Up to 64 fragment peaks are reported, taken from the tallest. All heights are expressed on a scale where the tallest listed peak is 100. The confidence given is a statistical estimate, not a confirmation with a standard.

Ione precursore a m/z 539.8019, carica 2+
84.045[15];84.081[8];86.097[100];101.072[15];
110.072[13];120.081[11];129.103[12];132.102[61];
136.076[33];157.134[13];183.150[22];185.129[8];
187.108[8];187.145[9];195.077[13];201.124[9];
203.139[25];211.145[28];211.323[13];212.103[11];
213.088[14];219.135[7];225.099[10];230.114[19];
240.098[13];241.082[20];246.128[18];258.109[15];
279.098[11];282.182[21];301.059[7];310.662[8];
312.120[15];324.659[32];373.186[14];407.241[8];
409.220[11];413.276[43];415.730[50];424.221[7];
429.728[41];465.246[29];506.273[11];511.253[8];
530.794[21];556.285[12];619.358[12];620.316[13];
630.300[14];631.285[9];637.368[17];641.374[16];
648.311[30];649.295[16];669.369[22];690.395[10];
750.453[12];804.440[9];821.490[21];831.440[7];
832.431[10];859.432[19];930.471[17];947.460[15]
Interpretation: QEALSHPLAL (0.99)
Intensity explained: 66%; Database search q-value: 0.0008; Species: Homo sapiens; Precursor neutral mass: 1077.589 Da
Peak annotations: Imm-L/I 86.10; y(1) 132.10; y(4) 413.28; b(8)-H2O++ 429.73; b(6)-H2O++ 324.66; b(6)-H2O 648.31; b(9)-H2O++ 465.25; int. PL 211.15; y(2) 203.14; int. PL-CO 183.15; y(8) 821.49; precursor-H2O++ 530.79; int. PLA 282.18; b(2)-NH3 241.08; a(2) 230.11; b(8)-NH3 859.43; y(6) 637.37; b(9)-NH3 930.47; b(6)-NH3 649.30; Imm-E-H2O 84.05; b(3)-NH3 312.12; b(2) 258.11; a(1) 101.07; b(7)-H2O++ 373.19; b(2)-H2O 240.10; Imm-H 110.07; y(7) 750.45; y(6)-H2O 619.36; int. ALSH 409.22; int. SH 225.10; int. LS 201.12; y(2)-H2O 185.13; b(5)-H2O 511.25; b(4)-H2O 424.22

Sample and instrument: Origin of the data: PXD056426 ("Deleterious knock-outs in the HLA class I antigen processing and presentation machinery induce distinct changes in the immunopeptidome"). Source species: Homo sapiens. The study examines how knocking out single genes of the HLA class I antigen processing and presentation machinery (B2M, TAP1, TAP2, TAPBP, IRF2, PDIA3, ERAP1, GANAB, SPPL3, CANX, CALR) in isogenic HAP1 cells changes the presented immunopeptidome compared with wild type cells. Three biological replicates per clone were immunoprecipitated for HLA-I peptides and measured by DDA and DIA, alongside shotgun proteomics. Recorded for this sample: strain: HAP1; material: cultured cells; extract: HLA class I immunopeptides (W6/32 immunoprecipitation). There was no protease digestion in this experiment. Spectra were recorded on Q Exactive HF using HCD fragmentation.